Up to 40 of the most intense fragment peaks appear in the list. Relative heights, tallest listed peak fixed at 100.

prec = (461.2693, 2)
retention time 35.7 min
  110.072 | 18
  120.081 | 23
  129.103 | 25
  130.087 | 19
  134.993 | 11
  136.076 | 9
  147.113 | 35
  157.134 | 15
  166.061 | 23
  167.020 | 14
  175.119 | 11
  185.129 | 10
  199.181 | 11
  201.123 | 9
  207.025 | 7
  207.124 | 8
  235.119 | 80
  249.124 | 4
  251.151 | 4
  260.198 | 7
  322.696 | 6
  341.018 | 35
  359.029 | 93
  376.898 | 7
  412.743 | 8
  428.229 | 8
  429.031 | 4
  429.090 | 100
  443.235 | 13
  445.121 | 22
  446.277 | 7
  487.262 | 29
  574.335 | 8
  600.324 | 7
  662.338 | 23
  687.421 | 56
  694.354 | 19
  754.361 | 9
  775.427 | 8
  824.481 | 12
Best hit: PHIQWIK
Posterior probability: 0.50
Other candidates: PHIQWLK, probability 0.50
The sequence fits with Ile and with Leu.
Peak assignments for the leading candidate:
235.119  b2
687.421  y5
147.113  y1
129.103  y1-H2O
662.338  b5
130.087  y1-NH3
110.072  immonium H
824.481  y6
775.427  b6
412.743  y6(2+)
574.335  y4
207.124  a2
428.229  int(IQW)
260.198  y2
446.277  y3

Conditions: The specimen is from Homo sapiens. Ions fragmented via HCD.